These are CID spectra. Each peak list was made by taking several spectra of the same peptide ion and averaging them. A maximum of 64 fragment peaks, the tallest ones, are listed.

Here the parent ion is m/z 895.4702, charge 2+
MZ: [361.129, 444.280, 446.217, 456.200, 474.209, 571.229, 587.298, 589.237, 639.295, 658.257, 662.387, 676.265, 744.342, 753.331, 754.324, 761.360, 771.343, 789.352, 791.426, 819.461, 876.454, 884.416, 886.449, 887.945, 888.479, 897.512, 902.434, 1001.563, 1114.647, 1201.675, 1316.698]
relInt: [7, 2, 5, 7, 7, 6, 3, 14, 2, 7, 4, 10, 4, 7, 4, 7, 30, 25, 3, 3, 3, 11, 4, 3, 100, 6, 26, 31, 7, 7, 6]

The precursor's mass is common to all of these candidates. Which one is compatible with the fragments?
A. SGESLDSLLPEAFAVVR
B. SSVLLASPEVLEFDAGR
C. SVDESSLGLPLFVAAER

A, peptide SGESLDSLLPEAFAVVR. Matching b and y ions: 14 for A, 0 for B and 0 for C.

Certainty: 99%
Peak assignments: y4 444.28 | y6 662.39 | y7 791.43 | y8 888.48 | y9 1001.56 | y10 1114.65 | y11 1201.68 | y12 1316.70 | b4 361.13 | b5 474.21 | b6 589.24 | b7 676.27 | b8 789.35 | b9 902.43 | b5-H2O 456.20 | b6-H2O 571.23 | b7-H2O 658.26 | b8-H2O 771.34 | b9-H2O 884.42 | a5 446.22 | a8 761.36 | precursor-H2O 2+ 886.45